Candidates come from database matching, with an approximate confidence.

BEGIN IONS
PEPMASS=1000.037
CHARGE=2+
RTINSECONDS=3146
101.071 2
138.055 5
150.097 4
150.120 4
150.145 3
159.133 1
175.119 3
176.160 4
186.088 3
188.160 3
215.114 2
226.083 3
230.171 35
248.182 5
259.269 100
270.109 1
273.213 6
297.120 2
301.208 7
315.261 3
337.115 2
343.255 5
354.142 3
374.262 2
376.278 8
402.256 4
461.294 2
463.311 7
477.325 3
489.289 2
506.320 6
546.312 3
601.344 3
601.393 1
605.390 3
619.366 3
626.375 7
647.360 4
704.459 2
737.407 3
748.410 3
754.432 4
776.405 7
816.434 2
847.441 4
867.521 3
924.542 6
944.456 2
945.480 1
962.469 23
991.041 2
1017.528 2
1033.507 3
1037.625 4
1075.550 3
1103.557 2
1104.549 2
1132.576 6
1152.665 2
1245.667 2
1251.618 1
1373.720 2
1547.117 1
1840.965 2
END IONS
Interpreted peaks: 376.28 y1 +K(+229.16), 463.31 y2 +S, 626.38 y3 +Y, 754.43 y4 +Q, 867.52 y5 +L, 924.54 y6 +G, 1037.63 y7 +I, 301.21 b1 +(+229.16)-A, 402.26 b2 +T, 489.29 b3 +S, 546.31 b4 +G, 647.36 b5 +T, 776.41 b6 +E, 847.44 b7 +A, 962.47 b8 +D, 1075.55 b9 +I, 1132.58 b10 +G, 1245.67 b11 +L, 1373.72 b12 +Q, 737.41 y4-NH3, 944.46 b8-H2O, 273.21 a1, 374.26 a2, 461.29 a3, 619.37 a5, 748.41 a6, 991.04 parent-H2O++, 101.07 immonium Q, 230.17 intact tag
Sequence: (+229.16)-ATSGTEADIGLQYSK(+229.16)
Est. probability: 99%
Formula: C81[13C]8H145N19[15N]2O30
Calculated mass: 1998.0675 Da
Matched intensity: 46%
Cleavages seen: 14 of 14

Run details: Source organism: Bacillus subtilis PY79. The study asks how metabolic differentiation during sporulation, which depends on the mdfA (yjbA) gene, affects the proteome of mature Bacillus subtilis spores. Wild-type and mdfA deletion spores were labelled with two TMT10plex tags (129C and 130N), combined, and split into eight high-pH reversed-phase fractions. Conditions of this sample: strain: PY79; material: mature spores; extract: high pH reversed-phase peptide fraction; fraction: 3. The digestion used trypsin. Data acquired on Orbitrap Fusion.